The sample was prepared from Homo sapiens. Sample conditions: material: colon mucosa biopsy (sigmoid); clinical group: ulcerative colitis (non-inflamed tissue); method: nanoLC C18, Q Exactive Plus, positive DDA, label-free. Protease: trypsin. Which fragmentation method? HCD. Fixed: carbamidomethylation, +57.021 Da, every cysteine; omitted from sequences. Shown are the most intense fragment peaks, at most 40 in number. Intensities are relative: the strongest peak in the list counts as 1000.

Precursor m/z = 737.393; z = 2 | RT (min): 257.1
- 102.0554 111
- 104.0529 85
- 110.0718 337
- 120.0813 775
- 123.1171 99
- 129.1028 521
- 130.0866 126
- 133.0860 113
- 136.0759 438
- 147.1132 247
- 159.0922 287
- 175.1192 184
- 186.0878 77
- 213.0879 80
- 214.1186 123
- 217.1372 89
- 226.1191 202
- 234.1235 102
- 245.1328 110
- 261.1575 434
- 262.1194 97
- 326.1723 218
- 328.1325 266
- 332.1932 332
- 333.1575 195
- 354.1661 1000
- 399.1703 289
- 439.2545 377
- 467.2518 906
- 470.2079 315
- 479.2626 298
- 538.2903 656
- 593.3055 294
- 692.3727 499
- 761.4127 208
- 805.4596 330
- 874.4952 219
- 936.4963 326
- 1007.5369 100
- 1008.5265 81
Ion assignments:
147.11  y1 +K
261.16  y2 +N
332.19  y3 +A
479.26  y4 +F
593.31  y5 +N
692.37  y6 +V
805.46  y7 +L
936.50  y8 +M
1007.54  y9 +A
354.17  b3 +(pyro)-QEL
467.25  b4 +L
538.29  b5 +A
129.10  y1-H2O
130.09  y1-NH3
213.09  a2
326.17  a3
439.25  a4
186.09  AN internal
214.12  VN internal
217.14  ML-CO internal
234.12  NF-CO internal
245.13  ML internal
262.12  NF internal
333.16  NFA internal
102.06  imm(E)
104.05  imm(M)
120.08  imm(F)
Hits:
* (pyro)-QELLAMLVNFANK	near certain, 99%
Elemental formula: C67H108N16O19S | Matched intensity: 74% | Cleavages seen: 10 of 12 | Organism: Homo sapiens | Measured neutral mass: 1472.771 Da